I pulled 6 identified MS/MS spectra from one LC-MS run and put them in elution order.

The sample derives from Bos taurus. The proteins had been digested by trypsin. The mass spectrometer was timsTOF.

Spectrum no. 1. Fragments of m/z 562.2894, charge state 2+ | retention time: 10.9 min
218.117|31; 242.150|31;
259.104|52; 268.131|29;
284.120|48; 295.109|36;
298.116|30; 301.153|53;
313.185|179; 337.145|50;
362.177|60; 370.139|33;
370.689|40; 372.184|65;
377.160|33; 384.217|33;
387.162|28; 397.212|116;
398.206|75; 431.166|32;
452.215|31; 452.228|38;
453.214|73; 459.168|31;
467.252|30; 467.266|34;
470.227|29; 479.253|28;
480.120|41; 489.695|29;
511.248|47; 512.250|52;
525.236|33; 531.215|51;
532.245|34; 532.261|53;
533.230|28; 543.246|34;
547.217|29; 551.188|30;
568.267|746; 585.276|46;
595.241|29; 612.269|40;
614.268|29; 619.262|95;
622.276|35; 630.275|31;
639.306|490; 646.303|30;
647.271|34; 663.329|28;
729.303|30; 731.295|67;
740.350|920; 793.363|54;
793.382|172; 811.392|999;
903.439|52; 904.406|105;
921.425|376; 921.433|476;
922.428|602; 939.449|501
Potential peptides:
  ALQATAGNSYK (0.99)
PTMs: none; Formula: C48H78N14O17; Precursor mass error: -2.4 ppm; Bonds covered: 7 of 10
Assignments:
218.117|31 (unknown); 242.150|31 (internal LQ);
259.104|52 (internal GNS); 268.131|29 (unknown);
284.120|48 (unknown); 295.109|36 (unknown);
298.116|30 (unknown); 301.153|53 (unknown);
313.185|179 (b3+); 337.145|50 (unknown);
362.177|60 (unknown); 370.139|33 (unknown);
370.689|40 (unknown); 372.184|65 (internal QATA);
377.160|33 (unknown); 384.217|33 (b4+);
387.162|28 (unknown); 397.212|116 (y3+);
398.206|75 (unknown); 431.166|32 (unknown);
452.215|31 (unknown); 452.228|38 (unknown);
453.214|73 (unknown); 459.168|31 (unknown);
467.252|30 (unknown); 467.266|34 (b5-H2O+);
470.227|29 (y9++); 479.253|28 (unknown);
480.120|41 (unknown); 489.695|29 (unknown);
511.248|47 (y4+); 512.250|52 (unknown);
525.236|33 (unknown); 531.215|51 (unknown);
532.245|34 (unknown); 532.261|53 (unknown);
533.230|28 (unknown); 543.246|34 (unknown);
547.217|29 (unknown); 551.188|30 (unknown);
568.267|746 (y5+); 585.276|46 (unknown);
595.241|29 (unknown); 612.269|40 (unknown);
614.268|29 (unknown); 619.262|95 (unknown);
622.276|35 (y6-NH3+); 630.275|31 (unknown);
639.306|490 (y6+); 646.303|30 (unknown);
647.271|34 (unknown); 663.329|28 (unknown);
729.303|30 (unknown); 731.295|67 (unknown);
740.350|920 (y7+); 793.363|54 (unknown);
793.382|172 (y8-H2O+); 811.392|999 (y8+);
903.439|52 (unknown); 904.406|105 (unknown);
921.425|376 (unknown); 921.433|476 (y9-H2O+);
922.428|602 (y9-NH3+); 939.449|501 (y9+)

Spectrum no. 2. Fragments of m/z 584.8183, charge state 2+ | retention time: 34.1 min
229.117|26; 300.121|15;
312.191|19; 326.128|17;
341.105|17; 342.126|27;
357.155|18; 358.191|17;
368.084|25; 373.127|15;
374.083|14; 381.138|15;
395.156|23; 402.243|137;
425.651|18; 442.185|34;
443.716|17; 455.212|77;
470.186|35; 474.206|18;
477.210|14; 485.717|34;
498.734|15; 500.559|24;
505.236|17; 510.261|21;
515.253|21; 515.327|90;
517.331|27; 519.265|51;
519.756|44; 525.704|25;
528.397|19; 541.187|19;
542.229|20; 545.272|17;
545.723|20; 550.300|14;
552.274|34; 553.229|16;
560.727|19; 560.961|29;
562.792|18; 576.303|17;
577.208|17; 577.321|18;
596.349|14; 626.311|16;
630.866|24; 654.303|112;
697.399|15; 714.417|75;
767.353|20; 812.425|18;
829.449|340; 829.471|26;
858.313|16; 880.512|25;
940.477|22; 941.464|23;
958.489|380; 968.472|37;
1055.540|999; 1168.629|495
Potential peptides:
  LPEDQAIINR (0.99)
PTMs: none; Formula: C50H85N15O17; Precursor mass error: -2.3 ppm; Bonds covered: 6 of 9
Assignments:
229.117|26 (unknown); 300.121|15 (unknown);
312.191|19 (a3+); 326.128|17 (unknown);
341.105|17 (unknown); 342.126|27 (internal PED);
357.155|18 (unknown); 358.191|17 (unknown);
368.084|25 (unknown); 373.127|15 (unknown);
374.083|14 (unknown); 381.138|15 (unknown);
395.156|23 (unknown); 402.243|137 (y3+);
425.651|18 (unknown); 442.185|34 (unknown);
443.716|17 (unknown); 455.212|77 (b4+);
470.186|35 (internal PEDQ); 474.206|18 (unknown);
477.210|14 (unknown); 485.717|34 (unknown);
498.734|15 (unknown); 500.559|24 (unknown);
505.236|17 (unknown); 510.261|21 (unknown);
515.253|21 (unknown); 515.327|90 (y4+);
517.331|27 (unknown); 519.265|51 (y9-H2O++);
519.756|44 (y9-NH3++); 525.704|25 (unknown);
528.397|19 (unknown); 541.187|19 (unknown);
542.229|20 (unknown); 545.272|17 (unknown);
545.723|20 (unknown); 550.300|14 (unknown);
552.274|34 (unknown); 553.229|16 (unknown);
560.727|19 (unknown); 560.961|29 (unknown);
562.792|18 (unknown); 576.303|17 (precursor-NH3++);
577.208|17 (unknown); 577.321|18 (unknown);
596.349|14 (unknown); 626.311|16 (a6+);
630.866|24 (unknown); 654.303|112 (b6+);
697.399|15 (y6-NH3+); 714.417|75 (y6+);
767.353|20 (unknown); 812.425|18 (y7-NH3+);
829.449|340 (y7+); 829.471|26 (unknown);
858.313|16 (unknown); 880.512|25 (unknown);
940.477|22 (y8-H2O+); 941.464|23 (y8-NH3+);
958.489|380 (y8+); 968.472|37 (unknown);
1055.540|999 (y9+); 1168.629|495 (precursor+)

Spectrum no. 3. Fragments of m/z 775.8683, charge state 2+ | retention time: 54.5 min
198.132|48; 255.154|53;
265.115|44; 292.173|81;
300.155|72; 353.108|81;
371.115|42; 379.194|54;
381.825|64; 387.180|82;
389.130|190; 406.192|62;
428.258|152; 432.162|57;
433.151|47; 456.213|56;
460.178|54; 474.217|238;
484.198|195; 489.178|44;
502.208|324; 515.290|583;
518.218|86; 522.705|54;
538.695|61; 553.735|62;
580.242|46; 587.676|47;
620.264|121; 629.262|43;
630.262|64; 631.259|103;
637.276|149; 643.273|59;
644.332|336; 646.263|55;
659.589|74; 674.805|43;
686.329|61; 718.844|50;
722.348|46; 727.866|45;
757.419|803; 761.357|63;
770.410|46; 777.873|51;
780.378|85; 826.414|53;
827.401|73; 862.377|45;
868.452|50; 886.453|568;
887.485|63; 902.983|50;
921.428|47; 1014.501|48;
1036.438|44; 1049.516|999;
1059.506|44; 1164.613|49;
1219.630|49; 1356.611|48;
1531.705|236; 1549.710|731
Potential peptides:
  SDEGLYELESPGVR (0.99)
PTMs: none; Formula: C66H103N17O26; Precursor mass error: -2.6 ppm; Bonds covered: 8 of 13
Assignments:
198.132|48 (unknown); 255.154|53 (unknown);
265.115|44 (unknown); 292.173|81 (unknown);
300.155|72 (internal EGL); 353.108|81 (unknown);
371.115|42 (b4-H2O+); 379.194|54 (unknown);
381.825|64 (unknown); 387.180|82 (unknown);
389.130|190 (b4+); 406.192|62 (internal LYE);
428.258|152 (y4+); 432.162|57 (unknown);
433.151|47 (unknown); 456.213|56 (unknown);
460.178|54 (unknown); 474.217|238 (a5+);
484.198|195 (b5-H2O+); 489.178|44 (unknown);
502.208|324 (b5+); 515.290|583 (y5+);
518.218|86 (unknown); 522.705|54 (unknown);
538.695|61 (unknown); 553.735|62 (unknown);
580.242|46 (unknown); 587.676|47 (unknown);
620.264|121 (unknown); 629.262|43 (unknown);
630.262|64 (unknown); 631.259|103 (unknown);
637.276|149 (unknown); 643.273|59 (unknown);
644.332|336 (y6+); 646.263|55 (unknown);
659.589|74 (unknown); 674.805|43 (unknown);
686.329|61 (unknown); 718.844|50 (unknown);
722.348|46 (unknown); 727.866|45 (unknown);
757.419|803 (y7+); 761.357|63 (unknown);
770.410|46 (unknown); 777.873|51 (unknown);
780.378|85 (unknown); 826.414|53 (unknown);
827.401|73 (unknown); 862.377|45 (unknown);
868.452|50 (y8-H2O+); 886.453|568 (y8+);
887.485|63 (unknown); 902.983|50 (unknown);
921.428|47 (unknown); 1014.501|48 (unknown);
1036.438|44 (b9+); 1049.516|999 (y9+);
1059.506|44 (unknown); 1164.613|49 (unknown);
1219.630|49 (y11+); 1356.611|48 (unknown);
1531.705|236 (unknown); 1549.710|731 (unknown)

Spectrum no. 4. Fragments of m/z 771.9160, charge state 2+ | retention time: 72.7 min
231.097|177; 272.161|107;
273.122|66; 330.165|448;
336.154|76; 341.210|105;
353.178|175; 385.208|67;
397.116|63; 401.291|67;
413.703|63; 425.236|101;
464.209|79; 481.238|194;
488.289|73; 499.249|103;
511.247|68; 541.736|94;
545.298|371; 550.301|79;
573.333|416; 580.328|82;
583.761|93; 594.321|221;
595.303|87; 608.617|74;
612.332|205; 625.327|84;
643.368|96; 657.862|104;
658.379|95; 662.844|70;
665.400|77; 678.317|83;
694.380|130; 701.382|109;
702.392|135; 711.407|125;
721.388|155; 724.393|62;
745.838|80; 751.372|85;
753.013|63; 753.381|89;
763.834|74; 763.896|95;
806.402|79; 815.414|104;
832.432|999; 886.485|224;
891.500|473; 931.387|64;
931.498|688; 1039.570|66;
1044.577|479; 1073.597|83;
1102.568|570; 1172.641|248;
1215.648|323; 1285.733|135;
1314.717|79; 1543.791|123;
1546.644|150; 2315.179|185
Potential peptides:
  EQLQLVMQGDLIR (0.99)
PTMs: none; Formula: C66H115N19O21S; Precursor mass error: -4.0 ppm; Bonds covered: 8 of 12
Assignments:
231.097|177 (unknown); 272.161|107 (unknown);
273.122|66 (unknown); 330.165|448 (unknown);
336.154|76 (unknown); 341.210|105 (unknown);
353.178|175 (b3-H2O+); 385.208|67 (unknown);
397.116|63 (unknown); 401.291|67 (y3+);
413.703|63 (unknown); 425.236|101 (unknown);
464.209|79 (unknown); 481.238|194 (b4-H2O+);
488.289|73 (unknown); 499.249|103 (b4+);
511.247|68 (unknown); 541.736|94 (unknown);
545.298|371 (unknown); 550.301|79 (unknown);
573.333|416 (y5+); 580.328|82 (unknown);
583.761|93 (unknown); 594.321|221 (b5-H2O+);
595.303|87 (b5-NH3+); 608.617|74 (unknown);
612.332|205 (b5+); 625.327|84 (unknown);
643.368|96 (y11++); 657.862|104 (unknown);
658.379|95 (unknown); 662.844|70 (unknown);
665.400|77 (unknown); 678.317|83 (unknown);
694.380|130 (b6-NH3+); 701.382|109 (y6+);
702.392|135 (unknown); 711.407|125 (b6+);
721.388|155 (unknown); 724.393|62 (unknown);
745.838|80 (unknown); 751.372|85 (unknown);
753.013|63 (unknown); 753.381|89 (unknown);
763.834|74 (unknown); 763.896|95 (unknown);
806.402|79 (unknown); 815.414|104 (y7-NH3+);
832.432|999 (y7+); 886.485|224 (unknown);
891.500|473 (unknown); 931.387|64 (unknown);
931.498|688 (y8+); 1039.570|66 (unknown);
1044.577|479 (y9+); 1073.597|83 (unknown);
1102.568|570 (unknown); 1172.641|248 (y10+);
1215.648|323 (unknown); 1285.733|135 (y11+);
1314.717|79 (unknown); 1543.791|123 (unknown);
1546.644|150 (unknown); 2315.179|185 (unknown)

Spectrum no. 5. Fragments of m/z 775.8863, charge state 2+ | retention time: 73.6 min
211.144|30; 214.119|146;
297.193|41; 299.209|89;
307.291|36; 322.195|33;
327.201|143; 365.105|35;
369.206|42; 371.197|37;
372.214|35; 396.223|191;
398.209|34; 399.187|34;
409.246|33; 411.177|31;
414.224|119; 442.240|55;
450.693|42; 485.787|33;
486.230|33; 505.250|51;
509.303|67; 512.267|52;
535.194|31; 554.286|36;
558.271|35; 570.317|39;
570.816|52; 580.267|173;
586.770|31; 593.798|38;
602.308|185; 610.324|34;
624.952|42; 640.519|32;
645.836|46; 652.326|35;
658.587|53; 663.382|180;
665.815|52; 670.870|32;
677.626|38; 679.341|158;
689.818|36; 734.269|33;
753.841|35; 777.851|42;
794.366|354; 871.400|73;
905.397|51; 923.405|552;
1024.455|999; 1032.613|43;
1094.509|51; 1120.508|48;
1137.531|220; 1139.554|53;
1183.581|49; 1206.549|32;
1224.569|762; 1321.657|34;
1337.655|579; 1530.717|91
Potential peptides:
  NVISLTEDVEEFR (0.99)
PTMs: none; Formula: C67H107N17O25; Precursor mass error: -2.8 ppm; Bonds covered: 8 of 12
Assignments:
211.144|30 (unknown); 214.119|146 (b2+);
297.193|41 (unknown); 299.209|89 (a3+);
307.291|36 (unknown); 322.195|33 (unknown);
327.201|143 (b3+); 365.105|35 (unknown);
369.206|42 (unknown); 371.197|37 (unknown);
372.214|35 (unknown); 396.223|191 (b4-H2O+);
398.209|34 (unknown); 399.187|34 (unknown);
409.246|33 (unknown); 411.177|31 (unknown);
414.224|119 (unknown); 442.240|55 (unknown);
450.693|42 (unknown); 485.787|33 (unknown);
486.230|33 (unknown); 505.250|51 (unknown);
509.303|67 (b5-H2O+); 512.267|52 (unknown);
535.194|31 (unknown); 554.286|36 (unknown);
558.271|35 (unknown); 570.317|39 (unknown);
570.816|52 (unknown); 580.267|173 (y4+);
586.770|31 (unknown); 593.798|38 (unknown);
602.308|185 (unknown); 610.324|34 (unknown);
624.952|42 (unknown); 640.519|32 (unknown);
645.836|46 (unknown); 652.326|35 (unknown);
658.587|53 (unknown); 663.382|180 (unknown);
665.815|52 (unknown); 670.870|32 (unknown);
677.626|38 (unknown); 679.341|158 (y5+);
689.818|36 (unknown); 734.269|33 (unknown);
753.841|35 (unknown); 777.851|42 (unknown);
794.366|354 (y6+); 871.400|73 (unknown);
905.397|51 (y7-H2O+); 923.405|552 (y7+);
1024.455|999 (y8+); 1032.613|43 (unknown);
1094.509|51 (unknown); 1120.508|48 (y9-NH3+);
1137.531|220 (y9+); 1139.554|53 (unknown);
1183.581|49 (unknown); 1206.549|32 (y10-H2O+);
1224.569|762 (y10+); 1321.657|34 (unknown);
1337.655|579 (y11+); 1530.717|91 (unknown)

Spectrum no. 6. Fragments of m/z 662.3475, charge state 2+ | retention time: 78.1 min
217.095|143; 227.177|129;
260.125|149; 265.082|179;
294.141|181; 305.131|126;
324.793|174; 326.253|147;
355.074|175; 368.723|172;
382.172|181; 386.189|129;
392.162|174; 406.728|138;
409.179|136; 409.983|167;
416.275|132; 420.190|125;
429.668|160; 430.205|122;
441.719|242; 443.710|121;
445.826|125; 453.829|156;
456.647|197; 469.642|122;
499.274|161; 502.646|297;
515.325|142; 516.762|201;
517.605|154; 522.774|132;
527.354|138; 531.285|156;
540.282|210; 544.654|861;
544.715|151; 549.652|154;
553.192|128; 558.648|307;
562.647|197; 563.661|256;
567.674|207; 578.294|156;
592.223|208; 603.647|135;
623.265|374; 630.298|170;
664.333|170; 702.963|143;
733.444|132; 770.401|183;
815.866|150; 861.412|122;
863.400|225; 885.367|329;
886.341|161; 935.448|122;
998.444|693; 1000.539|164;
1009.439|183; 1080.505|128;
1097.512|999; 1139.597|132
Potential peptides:
  LLVLDFDVDM[+15.9949]K (0.99)
PTMs: oxidation on M10; Formula: C60H98N12O19S; Precursor mass error: +0.9 ppm; Bonds covered: 5 of 10
Assignments:
217.095|143 (unknown); 227.177|129 (b2+);
260.125|149 (unknown); 265.082|179 (unknown);
294.141|181 (unknown); 305.131|126 (unknown);
324.793|174 (unknown); 326.253|147 (unknown);
355.074|175 (unknown); 368.723|172 (unknown);
382.172|181 (unknown); 386.189|129 (unknown);
392.162|174 (unknown); 406.728|138 (unknown);
409.179|136 (y3+); 409.983|167 (unknown);
416.275|132 (unknown); 420.190|125 (unknown);
429.668|160 (unknown); 430.205|122 (unknown);
441.719|242 (unknown); 443.710|121 (unknown);
445.826|125 (unknown); 453.829|156 (unknown);
456.647|197 (unknown); 469.642|122 (unknown);
499.274|161 (unknown); 502.646|297 (unknown);
515.325|142 (unknown); 516.762|201 (unknown);
517.605|154 (unknown); 522.774|132 (unknown);
527.354|138 (unknown); 531.285|156 (unknown);
540.282|210 (unknown); 544.654|861 (unknown);
544.715|151 (unknown); 549.652|154 (unknown);
553.192|128 (unknown); 558.648|307 (unknown);
562.647|197 (unknown); 563.661|256 (unknown);
567.674|207 (unknown); 578.294|156 (unknown);
592.223|208 (unknown); 603.647|135 (unknown);
623.265|374 (y5+); 630.298|170 (unknown);
664.333|170 (unknown); 702.963|143 (unknown);
733.444|132 (unknown); 770.401|183 (unknown);
815.866|150 (unknown); 861.412|122 (unknown);
863.400|225 (unknown); 885.367|329 (y7+);
886.341|161 (unknown); 935.448|122 (unknown);
998.444|693 (y8+); 1000.539|164 (unknown);
1009.439|183 (unknown); 1080.505|128 (y9-NH3+);
1097.512|999 (y9+); 1139.597|132 (unknown)